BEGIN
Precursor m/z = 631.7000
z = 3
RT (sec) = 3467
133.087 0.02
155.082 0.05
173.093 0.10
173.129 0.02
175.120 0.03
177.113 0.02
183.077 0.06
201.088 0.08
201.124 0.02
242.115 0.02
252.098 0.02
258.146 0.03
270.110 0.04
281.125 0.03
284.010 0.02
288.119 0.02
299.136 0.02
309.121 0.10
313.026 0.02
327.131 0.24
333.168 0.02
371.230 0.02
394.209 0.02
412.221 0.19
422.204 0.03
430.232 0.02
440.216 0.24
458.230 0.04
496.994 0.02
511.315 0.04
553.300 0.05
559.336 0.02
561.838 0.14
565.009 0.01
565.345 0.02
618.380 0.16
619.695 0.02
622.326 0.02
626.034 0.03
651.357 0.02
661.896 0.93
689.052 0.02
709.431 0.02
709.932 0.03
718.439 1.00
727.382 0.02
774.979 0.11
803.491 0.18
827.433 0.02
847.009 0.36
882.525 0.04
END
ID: EASGLLSLTSTLYLRLR
Match confidence: 0.99
PTMs: none | Chemical formula: C84H145N23O26 | Explained intensity: 84% | Cleavages seen: 10 of 16 | Observed mass: 1892.078 Da | Residues whose order the peaks leave open: S10-L16
Fragment assignments:
ion	m/z
y12²⁺	718.439
y11²⁺	661.896
y15²⁺	847.009
b5-H2O	440.216
b4-H2O	327.131
y14²⁺	803.491
y10²⁺	618.380
y9²⁺	561.838
y13²⁺	774.979
a2	173.093
b2	201.088
b2-H2O	183.077
b6-H2O	553.300
b3-H2O	270.110
y8²⁺	511.315
b5	458.230
y16²⁺	882.525
internal-SGL	258.146
y12-NH3²⁺	709.932
y1	175.120
a5	430.232
y12-H2O²⁺	709.431
y15³⁺ iso1	565.345
internal-LS-CO	173.129
internal-LS	201.124
b3	288.119
internal-SGLL	371.230
y15³⁺	565.009

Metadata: This one is from Homo sapiens. Digestion enzyme: trypsin. Fragmentation: HCD.